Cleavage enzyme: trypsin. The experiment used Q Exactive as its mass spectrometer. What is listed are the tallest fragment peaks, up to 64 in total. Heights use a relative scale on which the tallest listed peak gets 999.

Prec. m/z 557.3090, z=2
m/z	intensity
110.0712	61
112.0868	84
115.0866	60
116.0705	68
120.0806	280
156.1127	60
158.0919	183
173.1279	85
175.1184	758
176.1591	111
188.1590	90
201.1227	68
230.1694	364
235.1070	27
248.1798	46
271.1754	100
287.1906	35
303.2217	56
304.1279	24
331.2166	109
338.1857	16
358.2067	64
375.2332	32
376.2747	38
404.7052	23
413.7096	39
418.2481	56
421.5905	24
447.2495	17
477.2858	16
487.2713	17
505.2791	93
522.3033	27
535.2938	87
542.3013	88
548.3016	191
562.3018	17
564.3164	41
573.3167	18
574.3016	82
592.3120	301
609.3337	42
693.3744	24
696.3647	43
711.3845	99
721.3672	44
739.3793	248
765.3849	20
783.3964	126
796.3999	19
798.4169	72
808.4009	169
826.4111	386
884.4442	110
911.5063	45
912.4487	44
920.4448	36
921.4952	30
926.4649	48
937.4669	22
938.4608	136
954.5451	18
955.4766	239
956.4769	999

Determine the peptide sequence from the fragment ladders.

The neutral mass of the precursor (m/z 557.3090, 2+) is 1112.603 Da.

From the C-terminus, the y series, with water plus one proton (19.018) as its origin:
y1 175.1184: +156.1006 = R
y3 375.2332: +200.1148 = tentatively L/I + S, or T + V, order unknown
y4 522.3033: +147.0701 = F
y5 609.3337: +87.0304 = S
y6 696.3647: +87.0310 = S
y7 783.3964: +87.0317 = S
From the final y ion to the full peptide (MH+): 330.21 = T with the terminal +229.16

b series, read from the N-terminus, beginning at a proton (1.007):
b1 331.2166: +330.2093 = T with the terminal +229.16
b2 418.2481: +87.0315 = S
b3 505.2791: +87.0310 = S
b4 592.3120: +87.0329 = S
b5 739.3793: +147.0673 = F
b6 826.4111: +87.0318 = S
Beyond the last b ion, up to the whole peptide (MH+, less water): 269.19 = tentatively L/I + R, order unknown

b 826.4111 plus y 175.1184 differs from the neutral mass plus two protons by 113.09 = L/I

The peptide comes out as (+229.16)-TSSSFSLR, calculated mass 1112.603 Da. The steps do not tell L from I, so the letters chosen there are not shown by the ladders.

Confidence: very high
Peaks accounted for:
Imm-R-NH3: 112.0868
Imm-F: 120.0806
y1-NH3: 158.0919
internal SL-CO: 173.1279
y1: 175.1184
internal SL: 201.1227
cleaved tag: 230.1694
internal SF: 235.1070
y2-NH3: 271.1754
a1: 303.2217
b1: 331.2166
y3-NH3: 358.2067
y3: 375.2332
b2: 418.2481
a3: 477.2858
b3-H2O: 487.2713
b3: 505.2791
y4: 522.3033
precursor-H2O^2: 548.3016
a4: 564.3164
b4-H2O: 574.3016
b4: 592.3120
y5: 609.3337
y6: 696.3647
a5: 711.3845
b5-H2O: 721.3672
b5: 739.3793
y7-H2O: 765.3849
y7: 783.3964
a6: 798.4169
b6-H2O: 808.4009
b6: 826.4111